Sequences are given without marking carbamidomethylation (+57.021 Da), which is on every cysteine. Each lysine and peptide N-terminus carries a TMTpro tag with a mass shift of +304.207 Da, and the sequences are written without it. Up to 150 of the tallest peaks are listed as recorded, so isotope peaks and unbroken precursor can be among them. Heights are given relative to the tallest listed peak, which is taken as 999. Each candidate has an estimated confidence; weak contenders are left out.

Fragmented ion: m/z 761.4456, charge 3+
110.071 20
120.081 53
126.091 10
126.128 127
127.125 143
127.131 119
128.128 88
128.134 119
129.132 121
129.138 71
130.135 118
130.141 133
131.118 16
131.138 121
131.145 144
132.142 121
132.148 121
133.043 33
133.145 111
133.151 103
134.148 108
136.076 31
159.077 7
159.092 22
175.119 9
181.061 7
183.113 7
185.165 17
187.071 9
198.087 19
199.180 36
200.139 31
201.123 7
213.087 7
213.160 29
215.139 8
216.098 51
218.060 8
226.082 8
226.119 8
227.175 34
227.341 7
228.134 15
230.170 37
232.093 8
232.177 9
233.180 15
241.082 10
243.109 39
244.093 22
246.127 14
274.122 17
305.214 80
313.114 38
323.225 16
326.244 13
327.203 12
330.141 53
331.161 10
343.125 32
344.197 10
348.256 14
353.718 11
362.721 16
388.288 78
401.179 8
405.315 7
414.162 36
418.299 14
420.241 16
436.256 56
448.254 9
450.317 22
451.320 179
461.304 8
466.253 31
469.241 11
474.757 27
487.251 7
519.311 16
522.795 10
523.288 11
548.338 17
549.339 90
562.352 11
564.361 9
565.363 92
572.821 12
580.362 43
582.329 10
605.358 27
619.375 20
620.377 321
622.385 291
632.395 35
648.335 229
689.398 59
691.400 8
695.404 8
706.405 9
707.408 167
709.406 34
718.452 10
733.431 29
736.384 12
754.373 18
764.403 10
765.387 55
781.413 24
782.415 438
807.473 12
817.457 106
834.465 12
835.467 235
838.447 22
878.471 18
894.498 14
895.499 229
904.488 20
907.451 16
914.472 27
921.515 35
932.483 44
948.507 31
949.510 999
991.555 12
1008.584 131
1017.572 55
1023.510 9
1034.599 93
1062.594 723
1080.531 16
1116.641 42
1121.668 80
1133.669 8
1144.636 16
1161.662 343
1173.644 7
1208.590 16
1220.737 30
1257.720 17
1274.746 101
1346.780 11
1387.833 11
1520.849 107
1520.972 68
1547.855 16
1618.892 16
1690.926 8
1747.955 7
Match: MLASQNIVIILCGNK
Match probability: 99%
Modifications: only the fixed ones | Precursor error: +0.1 ppm | Explained intensity: 80% | Cleavages seen: 14 of 14 | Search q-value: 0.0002 | From protein: Ras-related protein Rab-4A (Rab4a, P05714) | Residues: 113-127 | Measured neutral mass: 2281.315 Da | Stretches of unproven order: none
Peaks accounted for: 949.510 (b6), 1062.594 (b7), 782.415 (y4), 1161.662 (b8), 620.377 (b3), 622.385 (y3), 835.467 (b5), 895.499 (y5), 451.320 (y1), 707.408 (b4), 131.145 (reporter ion), 127.125 (reporter ion), 130.141 (reporter ion), 1008.584 (y6), 126.128 (reporter ion), 132.142 (reporter ion), 132.148 (reporter ion), 131.138 (reporter ion), 129.132 (reporter ion), 128.134 (reporter ion), 127.131 (reporter ion), 130.135 (reporter ion), 133.145 (reporter ion), 134.148 (reporter ion), 817.457 (b5-18), 133.151 (reporter ion), 1274.746 (b9), 1034.599 (a7), 565.363 (y2), 549.339 (b2), 128.128 (reporter ion), 1121.668 (y7), 305.214 (whole tag), 129.138 (reporter ion), 689.398 (b4-18), 436.256 (b1), 765.387 (y4-17), 330.141 (internal SQN), 216.098 (internal SQ), 932.483 (b6-17), 243.109 (internal QN), 199.180 (internal II-28), 921.515 (a6), 227.175 (internal II), 133.043 (Imm-C(cam)), 200.139 (internal NI-28), 1220.737 (y8), 213.160 (internal IV), 605.358 (y3-17), 198.087 (internal SQ-18), 878.471 (y5-17), 548.338 (y2-17), 274.122 (internal LC), 1257.720 (b9-17), 185.165 (internal IV-28), 1144.636 (b8-17), 228.134 (internal NI), 246.127 (internal LC-28), 326.244 (internal IVI), 327.203 (internal NIV), 807.473 (a5), 991.555 (y6-17), 1387.833 (b10), 764.403 (y4-18), 448.254 (y5^2+), 1133.669 (a8), 218.060 (internal CG), 401.179 (internal ASQN), 159.077 (internal AS)

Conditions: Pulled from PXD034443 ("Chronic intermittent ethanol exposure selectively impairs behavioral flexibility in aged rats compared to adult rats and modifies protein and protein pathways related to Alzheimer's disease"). The sample under study is from Rattus norvegicus. Sample conditions: material: hippocampus; time: young adult (8 weeks old at start); tmt mix: ethanol gavage and water gavage rats; fraction: 1. The proteins had been digested by trypsin. Instrument for these spectra: Q Exactive HF.